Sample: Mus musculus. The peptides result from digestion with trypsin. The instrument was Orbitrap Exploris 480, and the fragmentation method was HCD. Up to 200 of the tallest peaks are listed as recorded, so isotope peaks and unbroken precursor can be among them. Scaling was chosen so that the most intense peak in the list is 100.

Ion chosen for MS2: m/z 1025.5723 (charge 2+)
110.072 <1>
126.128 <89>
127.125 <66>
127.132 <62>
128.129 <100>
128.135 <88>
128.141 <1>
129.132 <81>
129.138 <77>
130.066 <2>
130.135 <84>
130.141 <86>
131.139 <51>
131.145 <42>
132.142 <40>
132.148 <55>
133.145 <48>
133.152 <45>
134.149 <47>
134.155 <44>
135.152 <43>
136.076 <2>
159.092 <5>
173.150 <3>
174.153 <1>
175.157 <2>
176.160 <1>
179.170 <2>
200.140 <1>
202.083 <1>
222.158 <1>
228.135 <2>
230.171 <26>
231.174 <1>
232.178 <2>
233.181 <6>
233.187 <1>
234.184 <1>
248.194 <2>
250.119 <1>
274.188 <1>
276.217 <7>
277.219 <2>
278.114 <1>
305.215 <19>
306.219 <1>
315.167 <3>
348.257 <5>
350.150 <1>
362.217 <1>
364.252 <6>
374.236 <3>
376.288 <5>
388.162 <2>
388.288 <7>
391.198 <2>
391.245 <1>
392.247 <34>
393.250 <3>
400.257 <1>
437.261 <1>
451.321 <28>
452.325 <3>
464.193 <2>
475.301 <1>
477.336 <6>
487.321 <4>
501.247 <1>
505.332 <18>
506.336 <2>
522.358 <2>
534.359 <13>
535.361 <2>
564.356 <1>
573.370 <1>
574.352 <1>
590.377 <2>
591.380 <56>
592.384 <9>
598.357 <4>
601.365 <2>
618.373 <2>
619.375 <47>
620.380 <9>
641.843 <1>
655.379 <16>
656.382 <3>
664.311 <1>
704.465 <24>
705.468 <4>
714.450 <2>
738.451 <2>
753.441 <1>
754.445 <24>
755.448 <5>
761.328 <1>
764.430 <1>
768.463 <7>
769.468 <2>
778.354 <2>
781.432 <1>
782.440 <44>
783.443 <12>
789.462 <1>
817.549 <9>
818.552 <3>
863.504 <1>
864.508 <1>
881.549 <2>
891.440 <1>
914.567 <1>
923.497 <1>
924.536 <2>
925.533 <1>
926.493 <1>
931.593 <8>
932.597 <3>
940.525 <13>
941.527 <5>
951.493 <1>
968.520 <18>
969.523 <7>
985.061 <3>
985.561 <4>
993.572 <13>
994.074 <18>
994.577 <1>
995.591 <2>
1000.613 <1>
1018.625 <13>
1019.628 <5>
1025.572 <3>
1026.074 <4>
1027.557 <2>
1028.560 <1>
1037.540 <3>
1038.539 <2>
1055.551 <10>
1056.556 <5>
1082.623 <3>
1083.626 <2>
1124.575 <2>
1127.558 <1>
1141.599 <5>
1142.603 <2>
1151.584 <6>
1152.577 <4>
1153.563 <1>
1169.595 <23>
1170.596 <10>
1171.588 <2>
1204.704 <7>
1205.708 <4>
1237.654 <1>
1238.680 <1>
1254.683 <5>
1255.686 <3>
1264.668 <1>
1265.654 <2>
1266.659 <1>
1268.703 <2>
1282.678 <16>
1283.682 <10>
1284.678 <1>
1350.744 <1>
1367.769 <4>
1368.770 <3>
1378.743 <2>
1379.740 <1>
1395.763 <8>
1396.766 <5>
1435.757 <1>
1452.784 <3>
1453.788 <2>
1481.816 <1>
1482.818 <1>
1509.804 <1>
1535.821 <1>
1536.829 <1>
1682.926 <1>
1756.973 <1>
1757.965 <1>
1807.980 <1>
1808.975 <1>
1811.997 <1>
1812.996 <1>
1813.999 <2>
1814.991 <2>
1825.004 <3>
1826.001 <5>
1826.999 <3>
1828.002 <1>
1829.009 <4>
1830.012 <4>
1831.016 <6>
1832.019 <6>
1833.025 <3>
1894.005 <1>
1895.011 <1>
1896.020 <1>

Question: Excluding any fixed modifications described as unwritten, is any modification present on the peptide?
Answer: Yes - a TMTpro tag on the N-terminus, oxidation on M11 and a TMTpro tag on K12.

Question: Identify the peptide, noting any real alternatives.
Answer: [TMTpro]-SLNYWSNLLGM[Oxidation]K[TMTpro]
Conf.: near certain

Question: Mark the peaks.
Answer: y1 (451.321), y2 (598.357), y3 (655.379), y4 (768.463), y5 (881.549), y6 (995.591), y7 (1082.623), y8 (1268.703), b1 (392.247), b2 (505.332), b3 (619.375), b4 (782.440), b5 (968.520), b6 (1055.551), b7 (1169.595), b8 (1282.678), b9 (1395.763), b10 (1452.784), y2-CH4SO (534.359), y4-CH4SO (704.465), y5-CH4SO (817.549), y6-CH4SO (931.593), y7-CH4SO (1018.625), y8-CH4SO (1204.704), y10-CH4SO (1481.816), b2-H2O (487.321), b3-H2O (601.365), b4-H2O (764.430), b5-NH3 (951.493), b6-H2O (1037.540), b7-H2O (1151.584), b8-H2O (1264.668), b8-NH3 (1265.654), b9-NH3 (1378.743), b10-NH3 (1435.757), b11-CH4SO (1535.821), a1 (364.252), a2 (477.336), a3 (591.380), a4 (754.445), a5 (940.525), a6 (1027.557), a7 (1141.599), a8 (1254.683), a9 (1367.769), prec-CH4SO²⁺ (993.572), prec²⁺ (1025.572), internal LN-CO (200.140), internal SN (202.083), internal LN (228.135), internal NY-CO (250.119), internal NY (278.114), internal SNL (315.167), internal YW (350.150), internal WSN (388.162), internal LNY (391.198), internal NYW (464.193), internal WSNL (501.247), immonium Y (136.076), immonium W (159.092), whole tag (305.215), reporter ion (126.128), reporter ion (127.125), reporter ion (127.132), reporter ion (128.129), reporter ion (128.135), reporter ion (128.141), reporter ion (129.132), reporter ion (129.138), reporter ion (130.135), reporter ion (130.141), reporter ion (131.139), reporter ion (131.145), reporter ion (132.142), reporter ion (132.148), reporter ion (133.145), reporter ion (133.152), reporter ion (134.149), reporter ion (134.155), reporter ion (135.152), whole tag isotope (306.219), b1 isotope (393.250), y1 isotope (452.325), b2 isotope (506.336), y2-CH4SO isotope (535.361), a3 isotope (592.384), b3 isotope (620.380), y3 isotope (656.382), y4-CH4SO isotope (705.468), a4 isotope (755.448), y4 isotope (769.468), b4 isotope (783.443), y5-CH4SO isotope (818.552), y6-CH4SO isotope (932.597), a5 isotope (941.527), b5 isotope (969.523), prec-CH4SO²⁺ isotope (994.074), prec-CH4SO²⁺ 2nd isotope (994.577), y7-CH4SO isotope (1019.628), prec²⁺ isotope (1026.074), a6 isotope (1028.560), b6-H2O isotope (1038.539), b6 isotope (1056.556), y7 isotope (1083.626), a7 isotope (1142.603), b7 isotope (1170.596), y8-CH4SO isotope (1205.708), a8 isotope (1255.686), b8-NH3 isotope (1266.659), b8 isotope (1283.682), b8 2nd isotope (1284.678), a9 isotope (1368.770), b9-NH3 isotope (1379.740), b9 isotope (1396.766), b10 isotope (1453.788), y10-CH4SO isotope (1482.818), b11-CH4SO isotope (1536.829)